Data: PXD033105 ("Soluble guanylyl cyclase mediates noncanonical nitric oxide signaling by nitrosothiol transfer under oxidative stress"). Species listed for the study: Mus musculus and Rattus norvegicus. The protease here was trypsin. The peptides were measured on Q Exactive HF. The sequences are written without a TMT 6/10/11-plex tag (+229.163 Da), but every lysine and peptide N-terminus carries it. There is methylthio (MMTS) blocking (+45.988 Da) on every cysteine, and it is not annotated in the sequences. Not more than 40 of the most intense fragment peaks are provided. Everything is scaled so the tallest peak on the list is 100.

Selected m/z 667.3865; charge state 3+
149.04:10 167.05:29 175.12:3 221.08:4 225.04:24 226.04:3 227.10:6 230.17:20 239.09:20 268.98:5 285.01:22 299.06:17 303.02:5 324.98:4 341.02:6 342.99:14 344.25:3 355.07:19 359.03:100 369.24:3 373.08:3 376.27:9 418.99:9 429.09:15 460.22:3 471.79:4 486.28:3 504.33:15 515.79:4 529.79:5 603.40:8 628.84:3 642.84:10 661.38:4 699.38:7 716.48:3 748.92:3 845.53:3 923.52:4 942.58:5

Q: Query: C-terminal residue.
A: Lysine (K)

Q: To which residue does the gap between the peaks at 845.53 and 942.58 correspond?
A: With a residue mass of 97.05, proline (P) matches the gap of 97.05.

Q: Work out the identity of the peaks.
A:
- 376.27: y1
- 504.33: y2
- 603.40: y3
- 716.48: y4
- 845.53: y5
- 942.58: y6
- 471.79: y6++
- 486.28: b6++
- 529.79: b7++
- 642.84: b9++
- 699.38: b10++
- 748.92: b11++
- 661.38: precursor-H2O+++
- 230.17: whole tag

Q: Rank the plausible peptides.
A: RLQESQSPELVQK
Est. probability: 0.99
Other possibilities: nothing close

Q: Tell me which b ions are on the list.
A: b6, b7, b9, b10 and b11.

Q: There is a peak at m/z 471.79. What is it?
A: m/z 471.79 corresponds to y6++, i.e. the last 6 residues (PELVQK), charge 2+.